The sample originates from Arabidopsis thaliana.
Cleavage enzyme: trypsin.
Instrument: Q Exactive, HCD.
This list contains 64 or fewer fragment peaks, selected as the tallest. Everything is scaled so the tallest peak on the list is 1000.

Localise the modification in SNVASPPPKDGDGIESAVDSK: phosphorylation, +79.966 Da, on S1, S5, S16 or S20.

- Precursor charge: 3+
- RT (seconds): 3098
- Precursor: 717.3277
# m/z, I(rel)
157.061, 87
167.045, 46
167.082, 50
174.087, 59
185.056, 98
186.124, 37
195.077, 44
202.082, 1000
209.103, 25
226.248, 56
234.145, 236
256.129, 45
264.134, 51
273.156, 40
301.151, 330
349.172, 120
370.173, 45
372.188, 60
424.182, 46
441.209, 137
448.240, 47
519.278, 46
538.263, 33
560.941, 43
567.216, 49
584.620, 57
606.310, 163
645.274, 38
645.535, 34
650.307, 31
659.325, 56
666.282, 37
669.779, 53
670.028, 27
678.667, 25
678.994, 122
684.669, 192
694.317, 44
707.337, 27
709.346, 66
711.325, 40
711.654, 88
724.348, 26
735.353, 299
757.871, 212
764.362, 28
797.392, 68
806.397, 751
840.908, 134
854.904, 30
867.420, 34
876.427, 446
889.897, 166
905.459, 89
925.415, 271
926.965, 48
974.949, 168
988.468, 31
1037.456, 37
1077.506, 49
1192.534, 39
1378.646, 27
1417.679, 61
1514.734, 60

S5 is the site: SNVAS[Phospho]PPPKDGDGIESAVDSK. Placement on S5 fits b2 at 202.082, b3 at 301.151 and y18 2+ at 925.415; placement on S1 does not. y7 at 735.353, y15 2+ at 757.871 and y16 2+ at 806.397 will fit S5 but will not fit S16. ion(s): y2 at 234.145, y7 at 735.353 and y16 2+ at 806.397 | fits: S5 | does not fit: S20.

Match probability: 0.99
Peak assignments: 202.08: b2 | 806.40: y16 2+ | 876.43: y18-H3PO4 2+ | 301.15: b3 | 735.35: y7 | 925.42: y18 2+ | 234.15: y2 | 757.87: y15 2+ | 684.67: p-H3PO4 3+ | 974.95: y19 2+ | 889.90: y17 2+ | 606.31: y6 | 441.21: b5-H3PO4 | 840.91: y17-H3PO4 2+ | 349.17: y3 | 185.06: b2-NH3 | 905.46: y9 | 711.65: p-NH3 3+ | 797.39: y16-H2O 2+ | 709.35: y14 2+ | 1417.68: y14 | 372.19: b4 | 1514.73: y15 | 174.09: a2 | 659.33: b14-H3PO4 2+ | 1077.51: y11 | 448.24: y4 | 519.28: y5 | 273.16: a3 | 711.33: p-H2O 3+ | 1192.53: y12 | 538.26: b6-H3PO4